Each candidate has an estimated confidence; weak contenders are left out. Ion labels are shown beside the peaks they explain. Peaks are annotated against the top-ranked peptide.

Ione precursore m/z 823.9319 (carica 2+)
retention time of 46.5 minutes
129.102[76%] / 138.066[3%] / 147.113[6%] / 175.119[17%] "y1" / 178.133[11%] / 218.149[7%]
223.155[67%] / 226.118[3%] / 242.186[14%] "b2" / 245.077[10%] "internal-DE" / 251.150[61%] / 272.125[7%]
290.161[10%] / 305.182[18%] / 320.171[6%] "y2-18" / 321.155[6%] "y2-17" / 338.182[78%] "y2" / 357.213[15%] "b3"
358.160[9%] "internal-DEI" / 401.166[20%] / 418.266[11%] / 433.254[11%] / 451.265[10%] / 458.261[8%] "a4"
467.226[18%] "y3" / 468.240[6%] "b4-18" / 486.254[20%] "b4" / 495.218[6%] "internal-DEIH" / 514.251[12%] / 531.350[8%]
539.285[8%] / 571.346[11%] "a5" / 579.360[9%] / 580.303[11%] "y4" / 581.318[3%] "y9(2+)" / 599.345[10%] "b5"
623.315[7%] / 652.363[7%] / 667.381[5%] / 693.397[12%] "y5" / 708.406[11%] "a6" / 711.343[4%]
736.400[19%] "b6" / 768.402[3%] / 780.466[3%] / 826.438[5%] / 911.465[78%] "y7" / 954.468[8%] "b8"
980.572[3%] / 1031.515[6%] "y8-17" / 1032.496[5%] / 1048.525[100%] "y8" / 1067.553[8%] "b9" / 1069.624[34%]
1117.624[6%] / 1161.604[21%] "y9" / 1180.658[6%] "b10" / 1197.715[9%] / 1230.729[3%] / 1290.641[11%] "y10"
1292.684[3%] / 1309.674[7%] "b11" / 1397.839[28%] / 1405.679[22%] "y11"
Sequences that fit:
1) LKDEIHSMIIEYR (prob. 98%)
Modifications: none
Chemical formula: C73H119N19O22S
Calculated mass: 1645.8498 Da
Precursor mass error: -0.3 ppm
Intensity explained: 54%
Neutral mass: 1645.849 Da
Stretches of unproven order: L1-K2, S7-M8
Another precursor seems to contribute: HISIKPNDLVIISAK/2 at m/z 824.49, with 147.113 = y1; 218.149 = y2; 251.150 = b2; 305.182 = y3; 418.266 = y4; 451.265 = b4; 531.350 = y5; 579.360 = b5; 1069.624 = y10; 1197.715 = y11; 1397.839 = y13

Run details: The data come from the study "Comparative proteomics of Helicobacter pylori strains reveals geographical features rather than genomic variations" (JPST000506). Experimental condition: organism: Helicobacter pylori. Enzymatic digestion was performed using trypsin.